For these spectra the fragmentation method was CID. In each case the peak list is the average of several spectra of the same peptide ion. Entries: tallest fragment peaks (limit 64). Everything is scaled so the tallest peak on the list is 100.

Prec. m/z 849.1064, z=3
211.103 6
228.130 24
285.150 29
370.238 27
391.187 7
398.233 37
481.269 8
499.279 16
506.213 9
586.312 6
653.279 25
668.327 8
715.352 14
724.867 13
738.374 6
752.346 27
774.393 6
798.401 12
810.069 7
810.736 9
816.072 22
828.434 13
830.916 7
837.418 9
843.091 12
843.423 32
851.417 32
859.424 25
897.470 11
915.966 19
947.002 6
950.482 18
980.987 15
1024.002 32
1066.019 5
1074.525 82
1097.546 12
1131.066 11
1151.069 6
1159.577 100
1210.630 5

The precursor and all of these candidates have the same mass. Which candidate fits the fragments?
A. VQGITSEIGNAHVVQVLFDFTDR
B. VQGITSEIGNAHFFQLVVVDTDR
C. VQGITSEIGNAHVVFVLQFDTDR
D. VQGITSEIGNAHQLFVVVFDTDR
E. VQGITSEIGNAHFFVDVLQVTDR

Candidate D: VQGITSEIGNAHQLFVVVFDTDR.

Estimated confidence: 99%
Assignments: b2-NH3 at 211.103 | b2 at 228.130 | b3 at 285.150 | a4 at 370.238 | y3 at 391.187 | b4 at 398.233 | b5-H2O at 481.269 | b5 at 499.279 | y4 at 506.213 | b6 at 586.312 | y5 at 653.279 | b13^2+ at 668.327 | b7 at 715.352 | b14^2+ at 724.867 | y12^2+ at 738.374 | y6 at 752.346 | b15^2+ at 798.401 | y22^3+ at 816.072 | b8 at 828.434 | y14^2+ at 830.916 | precursor-H2O^3+ at 843.091 | precursor-NH3^3+ at 843.423 | y7 at 851.417 | y15^2+ at 859.424 | b17^2+ at 897.470 | y16^2+ at 915.966 | b18^2+ at 947.002 | y8 at 950.482 | y18^2+ at 1024.002 | y19-NH3^2+ at 1066.019 | y19^2+ at 1074.525 | y9 at 1097.546 | y20^2+ at 1131.066 | y21-NH3^2+ at 1151.069 | y21^2+ at 1159.577 | y10 at 1210.630